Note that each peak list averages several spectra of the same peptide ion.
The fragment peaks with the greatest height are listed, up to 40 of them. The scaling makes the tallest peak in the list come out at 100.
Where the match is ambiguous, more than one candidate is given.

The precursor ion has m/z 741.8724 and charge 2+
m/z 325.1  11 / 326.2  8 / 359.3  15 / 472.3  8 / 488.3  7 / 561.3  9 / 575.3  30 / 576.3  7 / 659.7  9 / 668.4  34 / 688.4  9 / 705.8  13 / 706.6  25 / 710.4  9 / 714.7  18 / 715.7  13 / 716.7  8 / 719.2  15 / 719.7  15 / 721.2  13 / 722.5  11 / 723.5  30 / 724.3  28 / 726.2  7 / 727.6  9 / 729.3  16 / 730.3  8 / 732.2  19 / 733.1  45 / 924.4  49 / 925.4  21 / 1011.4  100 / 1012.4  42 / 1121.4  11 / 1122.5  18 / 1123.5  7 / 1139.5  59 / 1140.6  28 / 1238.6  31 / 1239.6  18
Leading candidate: FPVQSWYSEAIR
Reliability: very strong, 99%
Modified residues: none
Chemical formula: C70H99N17O19
Theoretical neutral mass: 1481.7303 Da
Share of listed intensity explained: 64%
Bonds covered: 8 of 11
Protein match: Uncharacterized protein C16C4.02c (SPCC16C4.02c, O74447)
Stretches of unproven order: W6-Y7, A10-R12
Fragment ions:
ion	m/z
y3	359.3
b4	472.3
y4	488.3
y9-H2O 2+	561.3
y5	575.3
y5 isotope	576.3
y11 2+	668.4
prec-H2O 2+	733.1
y7	924.4
y7 isotope	925.4
y8	1011.4
y8 isotope	1012.4
y9-NH3	1122.5
y9-NH3 isotope	1123.5
y9	1139.5
y9 isotope	1140.6
y10	1238.6
y10 isotope	1239.6

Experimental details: Organism(s): Schizosaccharomyces pombe. Fragmentation by CID. The fragment scans are low resolution (about ±0.5 m/z).